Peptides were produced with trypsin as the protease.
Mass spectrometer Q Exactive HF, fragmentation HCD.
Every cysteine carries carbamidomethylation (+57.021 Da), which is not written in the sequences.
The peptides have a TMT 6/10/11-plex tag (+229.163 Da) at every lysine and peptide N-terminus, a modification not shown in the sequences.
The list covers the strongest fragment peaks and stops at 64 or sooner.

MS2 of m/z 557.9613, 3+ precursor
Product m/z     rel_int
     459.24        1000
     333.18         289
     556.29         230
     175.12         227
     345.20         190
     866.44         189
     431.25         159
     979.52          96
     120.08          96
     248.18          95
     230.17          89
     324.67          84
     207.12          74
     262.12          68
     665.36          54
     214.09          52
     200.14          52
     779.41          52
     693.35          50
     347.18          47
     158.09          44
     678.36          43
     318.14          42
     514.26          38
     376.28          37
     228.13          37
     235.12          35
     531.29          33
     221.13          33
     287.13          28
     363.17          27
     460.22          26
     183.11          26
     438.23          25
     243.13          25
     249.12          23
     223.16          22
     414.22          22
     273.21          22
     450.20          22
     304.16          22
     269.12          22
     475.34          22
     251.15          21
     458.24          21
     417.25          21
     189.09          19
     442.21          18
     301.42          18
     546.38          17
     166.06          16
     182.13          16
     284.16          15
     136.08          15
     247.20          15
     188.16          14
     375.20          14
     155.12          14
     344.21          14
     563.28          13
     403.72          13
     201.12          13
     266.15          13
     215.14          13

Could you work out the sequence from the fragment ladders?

The precursor ion at m/z 557.9613 carries charge 3+, so its neutral mass is 1670.862 Da.

The y ladder begins at 19.018 (water plus a proton) and is read from the C-terminus:
y1 175.12: +156.10 = R
y2 304.16: +129.04 = E
y3 417.25: +113.09 = L/I
y4 531.29: +114.04 = N
y5 678.36: +147.07 = F
y6 779.41: +101.05 = T
y7 866.44: +87.03 = S
y8 979.52: +113.08 = L/I
Beyond the last y ion, up to the whole peptide (MH+): 692.35 = unidentified residues

Stepping through the b ions from the N-terminus, beginning from a proton (1.007):
b1 345.20: +344.19 = D with the terminal +229.16
b2 459.24: +114.04 = N
b3 556.29: +97.05 = P
b4 693.35: +137.06 = H

The match is the peptide DNPHLSTFNLER. Its calculated mass is 1670.858 Da. Note that the steps do not separate L from I.

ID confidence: 99%
Fragment matches: {"imm. F": 120.08, "y1-NH3": 158.09, "y1": 175.12, "LS-H2O internal": 183.11, "ST internal": 189.09, "NL-CO internal": 200.14, "LS internal": 201.12, "PH-CO internal": 207.12, "LE-CO internal": 215.14, "TF-CO internal": 221.13, "HL-CO internal": 223.16, "NL internal": 228.13, "cleaved tag": 230.17, "PH internal": 235.12, "LE internal": 243.13, "TF internal": 249.12, "HL internal": 251.15, "FN internal": 262.12, "y4^2": 266.15, "y2-NH3": 287.13, "y2": 304.16, "b1": 345.20, "b4^2": 347.18, "TFN internal": 363.17, "FNL internal": 375.20, "b5^2": 403.72, "y3": 417.25, "a2": 431.25, "b6-H2O^2": 438.23, "b2-NH3": 442.21, "STFN internal": 450.20, "b2": 459.24, "y4-NH3": 514.26, "y4": 531.29, "b3": 556.29, "a4": 665.36, "y5": 678.36, "b4": 693.35, "y6": 779.41, "y7": 866.44, "y8": 979.52}